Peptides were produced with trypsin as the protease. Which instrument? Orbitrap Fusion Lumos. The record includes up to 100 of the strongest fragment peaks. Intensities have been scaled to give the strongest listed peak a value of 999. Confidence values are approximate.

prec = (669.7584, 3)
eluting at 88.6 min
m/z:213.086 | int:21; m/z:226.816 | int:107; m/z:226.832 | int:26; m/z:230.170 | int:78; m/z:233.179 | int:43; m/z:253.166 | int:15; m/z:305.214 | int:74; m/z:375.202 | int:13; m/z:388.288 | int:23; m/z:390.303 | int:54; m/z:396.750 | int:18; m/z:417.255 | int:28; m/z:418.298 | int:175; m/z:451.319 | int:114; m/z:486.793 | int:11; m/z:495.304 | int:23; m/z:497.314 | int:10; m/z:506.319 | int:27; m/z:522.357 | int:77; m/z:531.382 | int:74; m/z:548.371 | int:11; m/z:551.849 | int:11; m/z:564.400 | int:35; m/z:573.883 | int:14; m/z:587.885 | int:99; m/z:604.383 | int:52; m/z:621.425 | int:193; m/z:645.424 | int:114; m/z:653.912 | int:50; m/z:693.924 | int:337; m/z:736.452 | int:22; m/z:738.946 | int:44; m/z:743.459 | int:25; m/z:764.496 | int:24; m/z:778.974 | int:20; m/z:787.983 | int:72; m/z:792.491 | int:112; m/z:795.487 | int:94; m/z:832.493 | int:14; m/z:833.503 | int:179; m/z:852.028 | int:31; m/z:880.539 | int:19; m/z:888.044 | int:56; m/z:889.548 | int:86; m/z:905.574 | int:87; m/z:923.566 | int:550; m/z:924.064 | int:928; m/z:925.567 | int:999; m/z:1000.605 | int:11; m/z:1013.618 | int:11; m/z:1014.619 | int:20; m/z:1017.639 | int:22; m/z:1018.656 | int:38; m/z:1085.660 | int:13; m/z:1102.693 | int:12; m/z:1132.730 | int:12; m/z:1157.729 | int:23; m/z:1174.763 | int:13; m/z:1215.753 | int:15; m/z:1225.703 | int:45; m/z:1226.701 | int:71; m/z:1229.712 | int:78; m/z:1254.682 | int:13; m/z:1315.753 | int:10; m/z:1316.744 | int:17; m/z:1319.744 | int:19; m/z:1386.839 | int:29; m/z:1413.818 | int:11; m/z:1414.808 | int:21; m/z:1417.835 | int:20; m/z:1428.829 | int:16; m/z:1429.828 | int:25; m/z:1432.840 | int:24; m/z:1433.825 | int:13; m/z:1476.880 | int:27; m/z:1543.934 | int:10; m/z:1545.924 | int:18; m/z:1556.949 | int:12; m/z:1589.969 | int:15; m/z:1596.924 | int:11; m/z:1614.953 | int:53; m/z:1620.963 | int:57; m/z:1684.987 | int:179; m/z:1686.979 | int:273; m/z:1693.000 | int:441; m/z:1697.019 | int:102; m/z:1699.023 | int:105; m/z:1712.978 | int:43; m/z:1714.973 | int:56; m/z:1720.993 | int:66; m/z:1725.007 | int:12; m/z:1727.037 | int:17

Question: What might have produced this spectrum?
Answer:
- (tmtpro)-LINFLLRPDVAK(tmtpro) (very strong)

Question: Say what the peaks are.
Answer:
- y1+, 451.319
- y2+, 522.357
- y3+, 621.425
- y4+, 736.452
- y5+, 833.503
- y5++, 417.255
- y6++, 495.304
- y7+, 1102.693
- y7++, 551.849
- y10+, 1476.880
- y10++, 738.946
- y11+, 1589.969
- y11++, 795.487
- b1+, 418.298
- b2+, 531.382
- b3+, 645.424
- b4+, 792.491
- b5+, 905.574
- b6+, 1018.656
- b7+, 1174.763
- b7++, 587.885
- b9+, 1386.839
- b9++, 693.924
- b10++, 743.459
- b11+, 1556.949
- b11++, 778.974
- y2-NH3++, 253.166
- y6-NH3++, 486.793
- y7-NH3+, 1085.660
- b7-NH3+, 1157.729
- a1+, 390.303
- a4+, 764.496
- int INF, 375.202
- cleaved tag, 305.214